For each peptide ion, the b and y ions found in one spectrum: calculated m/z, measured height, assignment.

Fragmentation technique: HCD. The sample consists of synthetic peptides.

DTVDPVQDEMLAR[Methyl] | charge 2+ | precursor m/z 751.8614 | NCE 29
1072.546,100 (y9)
536.776,60 (y9++)
1187.573,41 (y10)
876.424,36 (y7)
217.082,26 (b2)
748.366,23 (y6)
594.290,13 (y10++)
431.177,12 (b4)
975.493,9 (y8)
633.339,7 (y5)
189.135,3 (y1)
260.172,3 (y2)
373.256,3 (y3)
504.296,3 (y4)
627.298,3 (b6)
488.250,2 (y8++)
1286.641,2 (y11)

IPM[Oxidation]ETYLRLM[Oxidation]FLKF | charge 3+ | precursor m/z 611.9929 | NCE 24
770.899,100 (b12++)
860.944,100 (y13++)
166.086,71 (y1)
714.357,71 (b11++)
812.417,71 (y12++)
738.900,43 (y11++)
834.946,43 (b13++)
211.144,29 (b2)
294.181,29 (y2)
674.378,29 (y10++)
640.823,14 (b10++)

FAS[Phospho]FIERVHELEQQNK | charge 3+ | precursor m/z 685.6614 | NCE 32
761.902,100 (y12++)
705.360,88 (y11++)
835.436,83 (y13++)
219.113,63 (b2)
759.400,63 (y6)
888.442,62 (y7)
261.156,44 (y2)
918.936,39 (y14++)
147.113,36 (y1)
513.254,33 (y8++)
389.214,25 (y3)
897.914,24 (b14++)
386.111,23 (b3)
640.839,23 (y10++)
648.792,20 (b10++)
1025.501,19 (y8)

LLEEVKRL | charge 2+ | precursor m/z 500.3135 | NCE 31
773.452,100 (y6)
443.771,40 (y7++)
644.409,33 (y5)
227.175,24 (b2)
886.536,19 (y7)
515.366,16 (y4)
387.229,15 (y6++)
416.298,12 (y3)
288.203,5 (y2)
132.102,3 (y1)
356.218,2 (b3)

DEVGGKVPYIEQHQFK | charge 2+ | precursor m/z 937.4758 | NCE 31
1189.600,100 (y9)
685.352,51 (b7)
245.077,28 (b2)
1288.668,17 (y10)
586.283,15 (b6)
559.299,14 (y4)
816.400,12 (y6)
687.357,11 (y5)
458.188,10 (b5)
929.484,10 (y7)
344.145,8 (b3)
790.889,8 (b14++)
422.240,7 (y3)
1530.806,7 (y13)
401.167,5 (b4)
147.113,4 (y1)
595.304,4 (y9++)
726.859,4 (b13++)
815.441,4 (y14++)
1058.552,4 (b10)
1092.547,4 (y8)
294.181,3 (y2)
1315.653,3 (b12)
945.468,2 (b9)

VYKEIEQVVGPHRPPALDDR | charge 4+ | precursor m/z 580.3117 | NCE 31
615.821,100 (y11++)
665.355,74 (y12++)
290.146,38 (y2)
587.310,33 (y10++)
686.036,26 (y18+++)
890.462,18 (b7)
714.889,17 (y13++)
843.440,16 (y15++)
715.376,15 (b19+++)
175.119,14 (y1)
410.883,11 (y11+++)
443.906,10 (y12+++)
778.918,9 (y14++)
391.876,8 (y10+++)
783.400,8 (y7)
964.503,8 (y17++)
445.735,7 (b7++)
740.390,7 (y19+++)
762.403,7 (b6)
989.530,7 (b8)
392.203,6 (y7++)
899.982,6 (y16++)
263.139,5 (b2)
538.783,5 (y9++)
470.254,4 (y8++)
520.277,4 (b4)
643.338,4 (y17+++)
900.991,4 (b16++)
600.323,3 (y16+++)
633.361,3 (b5)
359.525,2 (y9+++)
381.705,2 (b6++)
476.928,2 (y13+++)
495.269,2 (b8++)
519.615,1 (y14+++)
600.997,1 (b16+++)

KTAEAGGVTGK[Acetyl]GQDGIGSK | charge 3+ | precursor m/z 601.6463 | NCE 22
761.379,100 (y8)
545.280,67 (y11++)
714.378,46 (b8)
521.780,45 (b11++)
494.757,36 (y10++)
291.166,32 (y3)
988.506,27 (y10)
815.426,21 (b9)
756.886,19 (b16++)
408.217,18 (b9++)
466.246,17 (y9++)
576.299,17 (y6)
615.310,15 (b7)
704.357,14 (y7)
381.193,11 (y8++)
461.272,11 (y5)
931.484,11 (y9)
1089.553,10 (y11)
614.320,9 (b13++)
671.833,9 (b14++)
687.355,9 (y15++)
700.344,9 (b15++)
872.447,9 (b10)
550.291,8 (b12++)
785.397,8 (b17++)
1042.553,8 (b11)
828.913,7 (b18++)
234.145,6 (y2)
147.113,5 (y1)
501.267,5 (b5)
352.682,4 (y7++)
357.693,4 (b8++)
430.230,4 (b4)
651.836,4 (y14++)
404.250,3 (y4)
436.727,3 (b10++)
558.288,3 (b6)
1099.574,3 (b12)
594.815,2 (y12++)
623.325,2 (y13++)
837.918,1 (y18++)

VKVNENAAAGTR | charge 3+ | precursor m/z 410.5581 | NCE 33
404.225,100 (y4)
475.262,46 (y5)
333.188,44 (y3)
175.119,16 (y1)
546.299,12 (y6)
684.367,9 (b6)
755.405,8 (b7)
228.171,5 (b2)
570.325,5 (b5)
276.167,4 (y2)
342.687,4 (b6++)
660.342,3 (y7)
202.616,2 (y4++)
327.239,2 (b3)
378.206,2 (b7++)
565.799,2 (y11++)
441.282,1 (b4)
903.428,1 (y9)